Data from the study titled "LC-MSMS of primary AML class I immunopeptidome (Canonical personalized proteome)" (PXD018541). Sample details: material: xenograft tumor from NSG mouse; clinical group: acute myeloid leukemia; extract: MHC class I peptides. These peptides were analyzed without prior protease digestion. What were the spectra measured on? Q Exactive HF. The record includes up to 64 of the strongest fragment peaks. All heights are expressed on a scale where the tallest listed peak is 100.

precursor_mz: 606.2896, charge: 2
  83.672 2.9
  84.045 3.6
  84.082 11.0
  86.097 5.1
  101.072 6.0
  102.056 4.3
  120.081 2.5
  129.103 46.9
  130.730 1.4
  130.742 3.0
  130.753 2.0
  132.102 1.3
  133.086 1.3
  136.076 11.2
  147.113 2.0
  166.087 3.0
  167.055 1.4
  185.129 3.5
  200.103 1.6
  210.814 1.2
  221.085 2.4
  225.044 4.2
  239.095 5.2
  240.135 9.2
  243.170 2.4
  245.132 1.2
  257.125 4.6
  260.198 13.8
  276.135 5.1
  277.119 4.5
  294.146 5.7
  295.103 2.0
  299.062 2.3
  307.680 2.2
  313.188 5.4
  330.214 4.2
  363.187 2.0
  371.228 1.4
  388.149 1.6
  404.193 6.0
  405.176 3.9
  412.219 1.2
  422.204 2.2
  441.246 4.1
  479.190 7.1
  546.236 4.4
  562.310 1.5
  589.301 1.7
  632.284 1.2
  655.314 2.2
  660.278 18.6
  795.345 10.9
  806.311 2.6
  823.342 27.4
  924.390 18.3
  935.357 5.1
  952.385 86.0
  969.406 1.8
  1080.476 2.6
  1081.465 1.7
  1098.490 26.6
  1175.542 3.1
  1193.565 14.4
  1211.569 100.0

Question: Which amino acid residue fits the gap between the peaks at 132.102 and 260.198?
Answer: The spacing of 128.096 matches lysine (K), whose residue mass is 128.095.

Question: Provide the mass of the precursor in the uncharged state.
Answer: 1210.565 Da, the result of (m/z minus 1.00728) times 2.

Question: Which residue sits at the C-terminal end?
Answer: Leucine or isoleucine, i.e. L/I.

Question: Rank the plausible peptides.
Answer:
  REMENYEKI, 99%

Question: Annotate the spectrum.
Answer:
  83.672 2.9 ?
  84.045 3.6 E-18 immonium
  84.082 11.0 K-17 immonium
  86.097 5.1 L/I immonium
  101.072 6.0 ?
  102.056 4.3 E immonium
  120.081 2.5 ?
  129.103 46.9 ?
  130.730 1.4 ?
  130.742 3.0 ?
  130.753 2.0 ?
  132.102 1.3 y1
  133.086 1.3 ?
  136.076 11.2 Y immonium
  147.113 2.0 ?
  166.087 3.0 ?
  167.055 1.4 ?
  185.129 3.5 ?
  200.103 1.6 ?
  210.814 1.2 ?
  221.085 2.4 ?
  225.044 4.2 ?
  239.095 5.2 ?
  240.135 9.2 ?
  243.170 2.4 y2-17
  245.132 1.2 ?
  257.125 4.6 ?
  260.198 13.8 y2
  276.135 5.1 ?
  277.119 4.5 ?
  294.146 5.7 ?
  295.103 2.0 ?
  299.062 2.3 ?
  307.680 2.2 ?
  313.188 5.4 ?
  330.214 4.2 ?
  363.187 2.0 ?
  371.228 1.4 y3-18
  388.149 1.6 ?
  404.193 6.0 ?
  405.176 3.9 ?
  412.219 1.2 ?
  422.204 2.2 ?
  441.246 4.1 ?
  479.190 7.1 ?
  546.236 4.4 b4
  562.310 1.5 ?
  589.301 1.7 ?
  632.284 1.2 a5
  655.314 2.2 ?
  660.278 18.6 b5
  795.345 10.9 a6
  806.311 2.6 b6-17
  823.342 27.4 b6
  924.390 18.3 a7
  935.357 5.1 b7-17
  952.385 86.0 b7
  969.406 1.8 ?
  1080.476 2.6 b8
  1081.465 1.7 ?
  1098.490 26.6 ?
  1175.542 3.1 ?
  1193.565 14.4 ?
  1211.569 100.0 prec

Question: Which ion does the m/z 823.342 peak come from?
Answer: The ion b6 accounts for m/z 823.342: the first 6 residues (REMENY), charge 1+.